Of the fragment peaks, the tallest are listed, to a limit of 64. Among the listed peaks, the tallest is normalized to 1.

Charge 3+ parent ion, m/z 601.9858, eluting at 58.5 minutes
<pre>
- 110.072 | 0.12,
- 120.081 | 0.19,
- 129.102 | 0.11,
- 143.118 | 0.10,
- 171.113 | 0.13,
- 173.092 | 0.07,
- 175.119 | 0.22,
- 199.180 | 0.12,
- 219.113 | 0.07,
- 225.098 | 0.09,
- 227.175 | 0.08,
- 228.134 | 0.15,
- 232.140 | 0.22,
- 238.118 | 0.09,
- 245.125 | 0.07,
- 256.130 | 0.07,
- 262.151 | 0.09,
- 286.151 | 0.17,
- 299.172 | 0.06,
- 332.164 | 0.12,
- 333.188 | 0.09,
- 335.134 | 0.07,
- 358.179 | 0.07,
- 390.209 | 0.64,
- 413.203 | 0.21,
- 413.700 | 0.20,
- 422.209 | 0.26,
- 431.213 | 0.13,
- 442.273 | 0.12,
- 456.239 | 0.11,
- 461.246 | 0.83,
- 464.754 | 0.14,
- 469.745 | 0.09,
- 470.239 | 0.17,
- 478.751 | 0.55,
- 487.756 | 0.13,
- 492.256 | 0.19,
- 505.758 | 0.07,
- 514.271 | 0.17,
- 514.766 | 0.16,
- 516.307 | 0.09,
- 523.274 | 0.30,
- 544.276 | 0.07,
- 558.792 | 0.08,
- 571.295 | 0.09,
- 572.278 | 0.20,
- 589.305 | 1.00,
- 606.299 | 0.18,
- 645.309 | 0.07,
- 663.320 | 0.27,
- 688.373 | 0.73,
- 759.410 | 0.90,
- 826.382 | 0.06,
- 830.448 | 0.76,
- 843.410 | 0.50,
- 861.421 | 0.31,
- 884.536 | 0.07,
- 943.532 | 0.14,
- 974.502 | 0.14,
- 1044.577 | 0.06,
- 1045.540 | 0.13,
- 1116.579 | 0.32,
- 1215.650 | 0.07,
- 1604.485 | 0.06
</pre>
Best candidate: HSGPLNGPTLAAVQAGASR (confidence 0.99)
Modifications: none
Cleavages seen: 15 of 18
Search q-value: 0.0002
Protein: Rna-binding protein nrd1 (A0A0F7SMR7)
Precursor neutral mass: 1802.936 Da
Residues the ladder does not order: H1-S2, G3-L5
Annotation:
<pre>
- 110.072 | 0.12 imm. H,
- 120.081 | 0.19 ?,
- 129.102 | 0.11 ?,
- 143.118 | 0.10 internal AV-CO,
- 171.113 | 0.13 internal AV,
- 173.092 | 0.07 ?,
- 175.119 | 0.22 y1,
- 199.180 | 0.12 ?,
- 219.113 | 0.07 ?,
- 225.098 | 0.09 b2,
- 227.175 | 0.08 ?,
- 228.134 | 0.15 internal LN,
- 232.140 | 0.22 ?,
- 238.118 | 0.09 internal GPT-H2O,
- 245.125 | 0.07 y2-NH3,
- 256.130 | 0.07 internal GPT,
- 262.151 | 0.09 y2,
- 286.151 | 0.17 y6-H2O++,
- 299.172 | 0.06 internal AVQ,
- 332.164 | 0.12 b7++,
- 333.188 | 0.09 y3,
- 335.134 | 0.07 ?,
- 358.179 | 0.07 ?,
- 390.209 | 0.64 y4,
- 413.203 | 0.21 ?,
- 413.700 | 0.20 ?,
- 422.209 | 0.26 b9-H2O++,
- 431.213 | 0.13 b9++,
- 442.273 | 0.12 ?,
- 456.239 | 0.11 ?,
- 461.246 | 0.83 y5,
- 464.754 | 0.14 ?,
- 469.745 | 0.09 ?,
- 470.239 | 0.17 ?,
- 478.751 | 0.55 b10-H2O++,
- 487.756 | 0.13 b10++,
- 492.256 | 0.19 b5,
- 505.758 | 0.07 ?,
- 514.271 | 0.17 b11-H2O++,
- 514.766 | 0.16 b11-NH3++,
- 516.307 | 0.09 ?,
- 523.274 | 0.30 b11++,
- 544.276 | 0.07 ?,
- 558.792 | 0.08 b12++,
- 571.295 | 0.09 y6-H2O,
- 572.278 | 0.20 y6-NH3,
- 589.305 | 1.00 y6,
- 606.299 | 0.18 b6,
- 645.309 | 0.07 b7-H2O,
- 663.320 | 0.27 b7,
- 688.373 | 0.73 y7,
- 759.410 | 0.90 y8,
- 826.382 | 0.06 ?,
- 830.448 | 0.76 y9,
- 843.410 | 0.50 b9-H2O,
- 861.421 | 0.31 b9,
- 884.536 | 0.07 ?,
- 943.532 | 0.14 y10,
- 974.502 | 0.14 b10,
- 1044.577 | 0.06 y11,
- 1045.540 | 0.13 b11,
- 1116.579 | 0.32 b12,
- 1215.650 | 0.07 b13,
- 1604.485 | 0.06 ?
</pre>

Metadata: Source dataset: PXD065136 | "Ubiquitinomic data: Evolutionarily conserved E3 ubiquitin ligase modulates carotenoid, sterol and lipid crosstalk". The sample comes from Phaffia rhodozyma. Recorded for this sample: strain: CBS 6938; genotype: wild type; material: cells; time: 12 h culture; extract: K-ε-GG ubiquitin remnant peptide enrichment. Proteins were digested with trypsin. Note that the data were acquired on Q Exactive HF-X with HCD fragmentation.